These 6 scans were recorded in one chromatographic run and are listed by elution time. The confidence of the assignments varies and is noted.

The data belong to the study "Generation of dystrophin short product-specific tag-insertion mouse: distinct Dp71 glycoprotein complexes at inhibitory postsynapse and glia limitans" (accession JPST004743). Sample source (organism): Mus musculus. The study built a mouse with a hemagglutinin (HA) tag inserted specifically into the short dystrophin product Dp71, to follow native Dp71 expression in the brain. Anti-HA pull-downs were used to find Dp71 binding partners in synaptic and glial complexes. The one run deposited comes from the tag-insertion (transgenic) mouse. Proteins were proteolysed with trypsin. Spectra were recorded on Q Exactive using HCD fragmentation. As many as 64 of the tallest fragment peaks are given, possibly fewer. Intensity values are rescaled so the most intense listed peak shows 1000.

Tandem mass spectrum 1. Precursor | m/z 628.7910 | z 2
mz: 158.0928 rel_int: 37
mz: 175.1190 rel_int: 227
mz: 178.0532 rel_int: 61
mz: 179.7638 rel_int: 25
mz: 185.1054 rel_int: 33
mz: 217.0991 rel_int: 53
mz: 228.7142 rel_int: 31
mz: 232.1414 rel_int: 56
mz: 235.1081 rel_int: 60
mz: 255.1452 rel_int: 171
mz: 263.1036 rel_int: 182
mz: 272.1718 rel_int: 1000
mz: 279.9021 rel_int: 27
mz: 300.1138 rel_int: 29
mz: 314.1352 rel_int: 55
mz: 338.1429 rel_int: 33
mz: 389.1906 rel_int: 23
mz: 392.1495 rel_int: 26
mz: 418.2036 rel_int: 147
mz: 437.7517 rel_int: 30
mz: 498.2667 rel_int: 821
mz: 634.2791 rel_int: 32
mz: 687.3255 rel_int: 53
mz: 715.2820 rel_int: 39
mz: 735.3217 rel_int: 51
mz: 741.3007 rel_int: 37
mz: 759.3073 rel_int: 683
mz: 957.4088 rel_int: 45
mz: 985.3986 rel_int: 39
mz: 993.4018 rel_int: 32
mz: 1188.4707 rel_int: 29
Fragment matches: 175.1190: y1, 272.1718: y2, 498.2667: y4, 185.1054: b1, 759.3073: b6, 985.3986: b8, 158.0928: y1-NH3, 255.1452: y2-NH3, 314.1352: b5-NH3++, 741.3007: b6-H2O, 957.4088: a8
Top hit: [Formyl]-RC[Carbamidomethyl]TPTDPEPR
P(correct): 30%

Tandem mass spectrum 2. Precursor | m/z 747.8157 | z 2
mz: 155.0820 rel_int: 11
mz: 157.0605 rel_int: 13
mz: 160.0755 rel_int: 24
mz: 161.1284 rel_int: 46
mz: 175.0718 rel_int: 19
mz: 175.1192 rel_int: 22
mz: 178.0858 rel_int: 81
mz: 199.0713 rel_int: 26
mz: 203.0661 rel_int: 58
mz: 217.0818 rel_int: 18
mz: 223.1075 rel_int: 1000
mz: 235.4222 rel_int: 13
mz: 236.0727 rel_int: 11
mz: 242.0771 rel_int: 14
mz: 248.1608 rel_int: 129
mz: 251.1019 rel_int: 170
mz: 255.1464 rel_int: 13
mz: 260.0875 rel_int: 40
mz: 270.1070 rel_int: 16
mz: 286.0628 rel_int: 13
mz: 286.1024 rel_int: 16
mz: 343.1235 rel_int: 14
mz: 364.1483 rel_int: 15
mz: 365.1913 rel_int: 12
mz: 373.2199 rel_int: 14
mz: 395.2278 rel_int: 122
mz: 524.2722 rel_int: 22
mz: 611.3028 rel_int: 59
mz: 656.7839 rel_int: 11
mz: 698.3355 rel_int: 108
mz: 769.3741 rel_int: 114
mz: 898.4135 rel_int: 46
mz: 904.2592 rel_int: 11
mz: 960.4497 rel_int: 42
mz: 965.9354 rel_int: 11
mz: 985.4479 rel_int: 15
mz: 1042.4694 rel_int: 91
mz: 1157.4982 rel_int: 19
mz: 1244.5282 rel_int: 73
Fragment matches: none made
Top hit: not identified

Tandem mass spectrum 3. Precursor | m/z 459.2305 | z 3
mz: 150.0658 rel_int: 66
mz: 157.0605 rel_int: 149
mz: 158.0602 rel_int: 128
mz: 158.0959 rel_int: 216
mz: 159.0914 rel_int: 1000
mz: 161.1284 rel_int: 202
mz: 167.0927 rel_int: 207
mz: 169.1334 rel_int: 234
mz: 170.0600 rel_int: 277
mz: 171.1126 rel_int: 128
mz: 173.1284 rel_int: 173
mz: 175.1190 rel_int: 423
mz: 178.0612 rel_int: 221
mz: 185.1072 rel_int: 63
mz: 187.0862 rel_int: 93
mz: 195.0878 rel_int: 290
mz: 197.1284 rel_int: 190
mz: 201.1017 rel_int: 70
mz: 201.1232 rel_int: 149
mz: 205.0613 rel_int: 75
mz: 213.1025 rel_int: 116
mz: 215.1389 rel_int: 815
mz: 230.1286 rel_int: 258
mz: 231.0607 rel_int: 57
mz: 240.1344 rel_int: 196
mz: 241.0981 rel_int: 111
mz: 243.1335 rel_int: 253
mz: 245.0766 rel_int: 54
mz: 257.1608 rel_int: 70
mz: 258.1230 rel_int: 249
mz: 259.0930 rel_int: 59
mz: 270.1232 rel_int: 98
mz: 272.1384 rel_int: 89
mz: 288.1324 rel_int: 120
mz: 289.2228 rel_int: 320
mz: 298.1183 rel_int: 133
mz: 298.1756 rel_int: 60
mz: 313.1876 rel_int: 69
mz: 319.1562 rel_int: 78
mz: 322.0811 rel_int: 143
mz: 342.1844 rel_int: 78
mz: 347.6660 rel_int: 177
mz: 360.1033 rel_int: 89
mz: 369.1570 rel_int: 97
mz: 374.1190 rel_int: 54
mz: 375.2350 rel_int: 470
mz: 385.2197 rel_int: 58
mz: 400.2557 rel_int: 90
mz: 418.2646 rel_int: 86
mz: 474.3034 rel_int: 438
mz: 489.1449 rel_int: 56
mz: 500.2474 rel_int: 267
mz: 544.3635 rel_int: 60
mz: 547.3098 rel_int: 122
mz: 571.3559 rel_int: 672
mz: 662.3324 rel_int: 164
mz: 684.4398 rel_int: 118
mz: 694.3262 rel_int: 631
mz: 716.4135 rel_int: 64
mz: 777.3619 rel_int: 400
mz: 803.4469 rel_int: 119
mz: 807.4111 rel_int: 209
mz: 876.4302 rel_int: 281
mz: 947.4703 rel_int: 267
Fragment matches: 161.1284: y1, 289.2228: y2, 418.2646: y3, 547.3098: y4, 662.3324: y5, 777.3619: y6, 876.4302: y7, 947.4703: y8, 243.1335: b2, 500.2474: b4, 400.2557: y3-H2O, 201.1232: y3-NH3++, 215.1389: a2, 360.1033: internal-DDE, 374.1190: internal-DEE, 489.1449: internal-DDEE, 159.0914: imm W
Top hit: LEWAVDDEEKK[Methyl]
P(correct): 45%
Close rivals: LEWAVDDEEK[Methyl]K (40%)
The fragments leave the site open.
Protein match: PH and SEC7 domain-containing protein 3 (Psd3, Q2PFD7)

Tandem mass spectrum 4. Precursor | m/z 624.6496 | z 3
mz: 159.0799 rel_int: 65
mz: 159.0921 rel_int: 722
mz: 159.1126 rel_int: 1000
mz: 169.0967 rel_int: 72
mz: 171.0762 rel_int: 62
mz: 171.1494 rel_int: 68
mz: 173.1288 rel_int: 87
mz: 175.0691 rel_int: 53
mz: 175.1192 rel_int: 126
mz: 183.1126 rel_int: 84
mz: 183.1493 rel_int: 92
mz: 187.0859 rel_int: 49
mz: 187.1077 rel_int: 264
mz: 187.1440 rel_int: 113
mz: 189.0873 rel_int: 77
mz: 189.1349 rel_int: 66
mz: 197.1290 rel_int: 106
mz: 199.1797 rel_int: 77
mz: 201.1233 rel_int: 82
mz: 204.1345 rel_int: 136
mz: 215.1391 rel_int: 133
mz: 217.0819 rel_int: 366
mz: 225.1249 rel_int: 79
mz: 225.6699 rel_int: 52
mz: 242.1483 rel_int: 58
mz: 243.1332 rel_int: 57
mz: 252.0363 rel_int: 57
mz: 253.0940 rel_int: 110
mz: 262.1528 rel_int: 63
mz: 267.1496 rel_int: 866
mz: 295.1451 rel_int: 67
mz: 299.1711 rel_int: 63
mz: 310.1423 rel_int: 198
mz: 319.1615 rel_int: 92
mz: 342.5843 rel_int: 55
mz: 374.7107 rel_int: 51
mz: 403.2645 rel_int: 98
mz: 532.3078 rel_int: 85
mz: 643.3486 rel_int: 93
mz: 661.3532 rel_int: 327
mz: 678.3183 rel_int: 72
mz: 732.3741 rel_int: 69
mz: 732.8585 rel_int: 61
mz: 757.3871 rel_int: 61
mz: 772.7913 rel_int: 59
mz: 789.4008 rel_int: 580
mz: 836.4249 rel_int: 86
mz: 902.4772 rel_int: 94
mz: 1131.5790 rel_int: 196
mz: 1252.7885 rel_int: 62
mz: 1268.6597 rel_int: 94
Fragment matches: 189.1349: y1, 403.2645: y3, 532.3078: y4, 661.3532: y5, 789.4008: y6, 902.4772: y7, 1131.5790: y9, 1268.6597: y10, 295.1451: b2, 643.3486: y5-H2O, 732.3741: y12-NH3++, 267.1496: a2
Top hit: FFPPDHTQLQEELTR[Methyl]
P(correct): 50%
Close rivals: FFPPDHTQLQEE[Methyl]LTR (25%)
The fragments leave the site open.

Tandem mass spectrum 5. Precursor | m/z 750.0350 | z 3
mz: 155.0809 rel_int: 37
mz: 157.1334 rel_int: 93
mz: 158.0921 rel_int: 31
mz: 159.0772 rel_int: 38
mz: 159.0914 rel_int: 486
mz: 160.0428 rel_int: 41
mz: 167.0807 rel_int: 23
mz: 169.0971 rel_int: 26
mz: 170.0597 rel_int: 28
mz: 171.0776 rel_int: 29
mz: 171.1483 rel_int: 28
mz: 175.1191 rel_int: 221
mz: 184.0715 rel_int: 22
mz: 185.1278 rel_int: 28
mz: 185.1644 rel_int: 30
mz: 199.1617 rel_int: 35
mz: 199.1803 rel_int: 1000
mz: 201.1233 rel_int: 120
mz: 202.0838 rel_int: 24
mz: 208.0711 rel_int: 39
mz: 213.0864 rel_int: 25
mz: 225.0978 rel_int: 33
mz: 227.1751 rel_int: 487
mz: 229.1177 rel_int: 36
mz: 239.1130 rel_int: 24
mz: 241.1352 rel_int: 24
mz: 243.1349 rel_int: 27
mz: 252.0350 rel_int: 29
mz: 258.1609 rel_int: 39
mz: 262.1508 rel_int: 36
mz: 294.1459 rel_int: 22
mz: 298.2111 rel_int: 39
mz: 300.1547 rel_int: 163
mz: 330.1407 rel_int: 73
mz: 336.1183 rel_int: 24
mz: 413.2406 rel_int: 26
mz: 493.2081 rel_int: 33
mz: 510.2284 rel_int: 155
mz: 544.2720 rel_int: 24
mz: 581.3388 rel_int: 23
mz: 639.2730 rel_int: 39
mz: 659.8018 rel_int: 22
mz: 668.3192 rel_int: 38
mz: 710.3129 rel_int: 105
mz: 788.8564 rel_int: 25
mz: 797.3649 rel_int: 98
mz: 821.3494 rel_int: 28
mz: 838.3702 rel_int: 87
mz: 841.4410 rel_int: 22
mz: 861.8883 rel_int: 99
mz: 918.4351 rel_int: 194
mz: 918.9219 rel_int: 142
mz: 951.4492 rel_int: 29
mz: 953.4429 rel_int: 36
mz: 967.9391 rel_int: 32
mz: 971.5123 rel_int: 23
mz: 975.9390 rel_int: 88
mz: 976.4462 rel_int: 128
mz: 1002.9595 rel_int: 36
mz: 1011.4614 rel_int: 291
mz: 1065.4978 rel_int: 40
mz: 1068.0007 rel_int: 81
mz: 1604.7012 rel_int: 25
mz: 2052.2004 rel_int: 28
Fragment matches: 175.1191: y1, 510.2284: y3, 639.2730: y4, 710.3129: y5, 838.3702: y6, 951.4492: y7, 1065.4978: y8, 668.3192: y10++, 797.3649: y12++, 861.8883: y13++, 918.4351: y14++, 975.9390: y15++, 1011.4614: y16++, 1068.0007: y17++, 227.1751: b2, 298.2111: b3, 413.2406: b4, 158.0921: y1-NH3, 330.1407: y2-NH3, 493.2081: y3-NH3, 821.3494: y6-NH3, 659.8018: y10-NH3++, 788.8564: y12-NH3++, 1002.9595: y16-NH3++, 199.1803: a2, 157.1334: internal-LA-CO, 185.1278: internal-LA, 201.1233: internal-DL-CO, 229.1177: internal-DL, 243.1349: internal-LE, 300.1547: internal-LAD, 336.1183: internal-YD[Carbamidomethyl], 976.4462: y15++ 13C
Top hit: ILADLEEENRNLQAEYD[Carbamidomethyl]R
P(correct): 75%

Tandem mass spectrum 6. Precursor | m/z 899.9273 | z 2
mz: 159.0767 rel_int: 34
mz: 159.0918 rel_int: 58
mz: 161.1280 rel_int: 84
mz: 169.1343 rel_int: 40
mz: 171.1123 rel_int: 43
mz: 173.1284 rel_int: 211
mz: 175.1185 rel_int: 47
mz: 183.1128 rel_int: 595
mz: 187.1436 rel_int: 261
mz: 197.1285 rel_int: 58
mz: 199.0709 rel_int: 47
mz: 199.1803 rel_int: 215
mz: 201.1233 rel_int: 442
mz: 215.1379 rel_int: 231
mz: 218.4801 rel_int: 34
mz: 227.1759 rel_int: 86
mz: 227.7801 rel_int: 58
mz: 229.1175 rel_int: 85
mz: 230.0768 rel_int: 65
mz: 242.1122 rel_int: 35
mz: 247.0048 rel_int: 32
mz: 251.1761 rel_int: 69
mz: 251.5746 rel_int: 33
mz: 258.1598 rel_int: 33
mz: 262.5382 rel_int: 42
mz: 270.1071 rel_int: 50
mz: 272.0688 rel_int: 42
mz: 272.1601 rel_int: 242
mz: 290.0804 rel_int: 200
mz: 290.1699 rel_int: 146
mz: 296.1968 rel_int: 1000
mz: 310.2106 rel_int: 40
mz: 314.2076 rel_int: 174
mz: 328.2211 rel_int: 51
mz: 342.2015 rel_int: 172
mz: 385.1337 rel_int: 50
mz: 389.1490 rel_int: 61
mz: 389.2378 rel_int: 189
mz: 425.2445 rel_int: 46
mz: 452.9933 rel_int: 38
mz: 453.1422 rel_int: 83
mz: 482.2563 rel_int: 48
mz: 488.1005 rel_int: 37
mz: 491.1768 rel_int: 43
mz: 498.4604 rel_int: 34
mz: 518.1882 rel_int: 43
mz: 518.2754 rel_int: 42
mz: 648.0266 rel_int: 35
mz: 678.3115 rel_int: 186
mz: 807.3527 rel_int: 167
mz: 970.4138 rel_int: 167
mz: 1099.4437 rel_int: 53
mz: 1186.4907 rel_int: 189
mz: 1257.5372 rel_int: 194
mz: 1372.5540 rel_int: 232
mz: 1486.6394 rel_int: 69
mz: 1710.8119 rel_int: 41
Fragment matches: 161.1280: y1, 290.1699: y2, 389.2378: y3, 518.2754: y4, 678.3115: y5, 807.3527: y6, 970.4138: y7, 1186.4907: y9, 1257.5372: y10, 1372.5540: y11, 201.1233: b2, 314.2076: b3, 272.1601: y2-H2O, 183.1128: b2-H2O, 296.1968: b3-H2O, 173.1284: a2, 159.0767: internal-AS, 187.1436: internal-TL-CO, 197.1285: internal-TL-H2O, 199.1803: internal-LL-CO, 215.1379: internal-TL, 227.1759: internal-LL, 229.1175: internal-LD, 272.0688: internal-EC[Carbamidomethyl]-H2O, 290.0804: internal-EC[Carbamidomethyl], 310.2106: internal-TLL-H2O, 328.2211: internal-TLL, 342.2015: internal-LLD, 389.1490: internal-C[Carbamidomethyl]EV, 453.1422: internal-YEC[Carbamidomethyl], 518.1882: internal-EC[Carbamidomethyl]EV
Top hit: VTLLDASEYEC[Carbamidomethyl]EVEK[Methyl]
P(correct): 45%
Close rivals: VTLLDASEYEC[Carbamidomethyl]EVE[Methyl]K (40%)
The fragments leave the site open.
Protein match: Band 4.1-like protein 1 (Epb41l1, Q9Z2H5)